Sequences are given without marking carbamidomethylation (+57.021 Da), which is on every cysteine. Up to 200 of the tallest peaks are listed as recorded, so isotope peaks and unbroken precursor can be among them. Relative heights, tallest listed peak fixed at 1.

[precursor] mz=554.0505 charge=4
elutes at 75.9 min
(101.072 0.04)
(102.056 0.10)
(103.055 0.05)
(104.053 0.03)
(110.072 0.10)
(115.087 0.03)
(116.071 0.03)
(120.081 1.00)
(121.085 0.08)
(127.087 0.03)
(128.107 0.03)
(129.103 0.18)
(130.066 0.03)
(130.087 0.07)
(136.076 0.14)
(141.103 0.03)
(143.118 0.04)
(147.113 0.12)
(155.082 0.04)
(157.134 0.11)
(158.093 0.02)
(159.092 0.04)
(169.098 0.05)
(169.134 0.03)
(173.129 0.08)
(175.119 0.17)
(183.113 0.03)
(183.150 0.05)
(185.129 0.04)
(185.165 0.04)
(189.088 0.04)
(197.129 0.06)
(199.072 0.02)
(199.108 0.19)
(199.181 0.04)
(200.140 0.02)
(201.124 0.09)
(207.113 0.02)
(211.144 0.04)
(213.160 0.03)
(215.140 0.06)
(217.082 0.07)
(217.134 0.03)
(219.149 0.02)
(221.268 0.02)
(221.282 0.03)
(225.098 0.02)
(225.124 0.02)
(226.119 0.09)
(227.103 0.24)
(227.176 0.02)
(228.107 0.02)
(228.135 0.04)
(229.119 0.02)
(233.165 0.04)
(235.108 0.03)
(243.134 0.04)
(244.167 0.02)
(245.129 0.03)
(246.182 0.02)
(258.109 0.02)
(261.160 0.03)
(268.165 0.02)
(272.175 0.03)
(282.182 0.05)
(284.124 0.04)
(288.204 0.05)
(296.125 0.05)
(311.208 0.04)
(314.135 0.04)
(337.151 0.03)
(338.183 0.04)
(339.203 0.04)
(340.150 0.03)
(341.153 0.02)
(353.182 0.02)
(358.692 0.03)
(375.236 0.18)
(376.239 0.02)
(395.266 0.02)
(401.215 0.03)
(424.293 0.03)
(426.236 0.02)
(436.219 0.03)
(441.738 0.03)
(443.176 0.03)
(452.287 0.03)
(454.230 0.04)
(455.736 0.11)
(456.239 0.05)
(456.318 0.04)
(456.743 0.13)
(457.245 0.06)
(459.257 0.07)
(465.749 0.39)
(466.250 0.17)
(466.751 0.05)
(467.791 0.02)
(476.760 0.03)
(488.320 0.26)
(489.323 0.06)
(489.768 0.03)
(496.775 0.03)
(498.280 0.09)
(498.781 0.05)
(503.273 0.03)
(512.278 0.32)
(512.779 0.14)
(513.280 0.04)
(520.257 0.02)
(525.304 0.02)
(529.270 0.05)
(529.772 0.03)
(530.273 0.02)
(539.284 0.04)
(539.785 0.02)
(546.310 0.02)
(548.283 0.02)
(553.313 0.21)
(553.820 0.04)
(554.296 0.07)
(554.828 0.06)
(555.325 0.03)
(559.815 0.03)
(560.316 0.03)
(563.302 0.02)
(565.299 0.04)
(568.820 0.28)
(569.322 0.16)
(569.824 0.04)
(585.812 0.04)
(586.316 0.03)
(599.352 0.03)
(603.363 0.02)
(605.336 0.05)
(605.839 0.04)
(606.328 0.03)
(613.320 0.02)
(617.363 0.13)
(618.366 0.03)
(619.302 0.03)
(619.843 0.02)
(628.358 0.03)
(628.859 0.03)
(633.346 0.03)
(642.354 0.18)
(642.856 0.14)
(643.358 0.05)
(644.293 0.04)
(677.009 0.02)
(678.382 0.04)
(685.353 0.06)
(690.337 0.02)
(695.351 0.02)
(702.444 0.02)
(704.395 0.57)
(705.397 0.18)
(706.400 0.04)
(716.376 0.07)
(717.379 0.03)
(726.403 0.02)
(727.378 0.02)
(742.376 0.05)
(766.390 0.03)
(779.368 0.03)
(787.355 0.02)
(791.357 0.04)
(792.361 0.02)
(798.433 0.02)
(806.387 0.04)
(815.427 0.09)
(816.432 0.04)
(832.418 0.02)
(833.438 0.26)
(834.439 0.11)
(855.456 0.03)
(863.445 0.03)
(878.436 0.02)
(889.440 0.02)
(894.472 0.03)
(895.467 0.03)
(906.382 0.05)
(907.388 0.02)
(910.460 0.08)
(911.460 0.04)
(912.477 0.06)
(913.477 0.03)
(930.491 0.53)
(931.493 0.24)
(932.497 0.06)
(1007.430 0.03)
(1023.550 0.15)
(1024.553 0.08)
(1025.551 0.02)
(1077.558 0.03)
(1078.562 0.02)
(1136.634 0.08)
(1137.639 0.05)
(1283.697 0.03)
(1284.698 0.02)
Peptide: KKSDPEGPALLFPESELSIR
Estimated confidence: 99%
Other candidates: nothing close
PTMs: none; Backbone bonds with an ion: 15 of 19; Protein's organism: Homo sapiens; Stretches of unproven order: S3-D4, P5-E6, P8-A9
What each peak is: 175.119: y1, 288.204: y2, 375.236: y3, 488.320: y4, 617.363: y5, 704.395: y6, 833.438: y7, 930.491: y8, 465.749: y8(2+), 1077.558: y9, 539.284: y9(2+), 129.103: b2(2+), 459.257: b4, 685.353: b6, 742.376: b7, 910.460: b9, 455.736: b9(2+), 1023.550: b10, 512.278: b10(2+), 1136.634: b11, 568.820: b11(2+), 1283.697: b12, 642.354: b12(2+), 863.445: b16(2+), 158.093: y1-NH3, 599.352: y5-H2O, 815.427: y7-H2O, 912.477: y8-H2O, 456.743: y8-H2O(2+), 503.273: b10-H2O(2+), 559.815: b11-H2O(2+), 633.346: b12-H2O(2+), 127.087: int GP-CO, 141.103: int PA-CO, 155.082: int GP, 157.134: int AL-CO, 169.098: int PA, 173.129: int LS-CO, 183.113: int LS-H2O, 185.129: int AL, 189.088: int ES-CO, 199.072: int ES-H2O, 199.108: int PE-CO, 199.181: int LL-CO, 201.124: int LS, 215.140: int EL-CO, 217.082: int ES, 217.134: int FP-CO, 225.124: int EL-H2O, 226.119: int GPA, 227.103: int PE, 227.176: int LL, 233.165: int LF-CO, 243.134: int EL, 245.129: int FP, 261.160: int LF, 282.182: int PAL, 284.124: int PEG, 296.125: int PES-H2O, 314.135: int PES, 339.203: int GPAL, 395.266: int PALL, 443.176: int PESE, 565.299: int PEGPAL, 102.056: immonium E, 120.081: immonium F, 121.085: immonium F isotope, 228.107: int PE isotope, 376.239: y3 isotope, 456.239: b9(2+) isotope, 457.245: y8-H2O(2+) isotope, 466.250: y8(2+) isotope, 466.751: y8(2+) 2nd isotope, 489.323: y4 isotope, 512.779: b10(2+) isotope, 513.280: b10(2+) 2nd isotope, 539.785: y9(2+) isotope, 560.316: b11-H2O(2+) isotope, 569.322: b11(2+) isotope, 569.824: b11(2+) 2nd isotope, 618.366: y5 isotope, 642.856: b12(2+) isotope, 643.358: b12(2+) 2nd isotope, 705.397: y6 isotope, 706.400: y6 2nd isotope, 816.432: y7-H2O isotope, 834.439: y7 isotope, 911.460: b9 isotope, 913.477: y8-H2O isotope, 931.493: y8 isotope, 932.497: y8 2nd isotope, 1024.553: b10 isotope, 1025.551: b10 2nd isotope, 1078.562: y9 isotope, 1137.639: b11 isotope, 1284.698: b12 isotope

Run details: Species of origin: Homo sapiens. Conditions of this sample: material: bladder tissue; method: LC-MS/MS, Q Exactive HF. The enzyme used for digestion was trypsin. The technique used to fragment the peptides was HCD.